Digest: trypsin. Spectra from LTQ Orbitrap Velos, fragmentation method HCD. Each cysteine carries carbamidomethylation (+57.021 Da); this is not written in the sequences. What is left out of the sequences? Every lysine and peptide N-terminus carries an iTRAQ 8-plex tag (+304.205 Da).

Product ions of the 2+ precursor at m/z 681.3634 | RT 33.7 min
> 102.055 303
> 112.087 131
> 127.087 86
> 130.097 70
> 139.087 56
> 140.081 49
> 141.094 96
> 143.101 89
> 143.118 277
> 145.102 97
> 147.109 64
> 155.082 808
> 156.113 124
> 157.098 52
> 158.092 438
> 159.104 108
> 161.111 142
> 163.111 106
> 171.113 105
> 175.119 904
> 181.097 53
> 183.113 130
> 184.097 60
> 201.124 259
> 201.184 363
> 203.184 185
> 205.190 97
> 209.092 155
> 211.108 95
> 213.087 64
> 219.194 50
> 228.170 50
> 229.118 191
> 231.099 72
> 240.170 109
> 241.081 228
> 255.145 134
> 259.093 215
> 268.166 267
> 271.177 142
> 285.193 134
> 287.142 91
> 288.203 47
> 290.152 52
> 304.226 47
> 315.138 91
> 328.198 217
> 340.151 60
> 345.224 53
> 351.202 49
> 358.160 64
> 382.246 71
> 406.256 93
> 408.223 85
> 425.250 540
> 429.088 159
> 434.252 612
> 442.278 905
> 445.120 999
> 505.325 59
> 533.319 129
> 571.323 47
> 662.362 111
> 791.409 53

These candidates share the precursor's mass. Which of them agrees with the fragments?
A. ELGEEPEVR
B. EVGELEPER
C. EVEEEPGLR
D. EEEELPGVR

Candidate C. Counting the matched b and y ions gives 2 for A, 3 for B, 9 for C and 3 for D.

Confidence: confident, 99%
Ions assigned:
  442.28 y4
  175.12 y1
  434.25 b1
  425.25 y4-NH3
  158.09 y1-NH3
  102.06 immonium E
  268.17 PGL internal
  328.20 y3-NH3
  271.18 y2-NH3
  112.09 immonium R-NH3
  533.32 b2
  662.36 b3
  406.26 a1
  358.16 VEE internal
  340.15 VEE-H2O internal
  505.33 a2
  791.41 b4
  345.22 y3
  571.32 y5
  288.20 y2